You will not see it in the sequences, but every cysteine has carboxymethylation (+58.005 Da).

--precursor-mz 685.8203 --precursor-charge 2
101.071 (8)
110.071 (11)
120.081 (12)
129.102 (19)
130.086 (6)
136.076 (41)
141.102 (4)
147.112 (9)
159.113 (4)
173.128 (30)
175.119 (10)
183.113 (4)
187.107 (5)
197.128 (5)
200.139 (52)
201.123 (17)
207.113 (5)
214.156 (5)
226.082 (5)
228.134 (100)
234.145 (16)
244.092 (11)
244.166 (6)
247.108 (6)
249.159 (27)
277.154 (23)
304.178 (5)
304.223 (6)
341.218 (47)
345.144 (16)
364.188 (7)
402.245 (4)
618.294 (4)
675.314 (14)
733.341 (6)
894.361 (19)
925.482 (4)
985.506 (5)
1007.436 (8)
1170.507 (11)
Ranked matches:
* TVYLCTDDNLR (0.90)
Modified residues: only the fixed ones; Chemical formula: C57H91N15O22S; Monoisotopic mass: 1369.6184 Da; Mass error: +5.6 ppm; Share of listed intensity explained: 26%; Backbone bonds with an ion: 6 of 10; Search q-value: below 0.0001
Ions assigned:
m/z 136.076: immonium Y
m/z 173.128: a2
m/z 175.119: y1
m/z 183.113: b2-H2O
m/z 201.123: b2
m/z 364.188: b3
m/z 402.245: y3
m/z 733.341: y6
m/z 894.361: y7
m/z 1007.436: y8
m/z 1170.507: y9

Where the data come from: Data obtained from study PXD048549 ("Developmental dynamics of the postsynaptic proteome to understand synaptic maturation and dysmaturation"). The study's record names Callithrix jacchus and Mus musculus. Digestion was done with trypsin. Fragmentation by HCD; spectra measured on Q Exactive HF-X.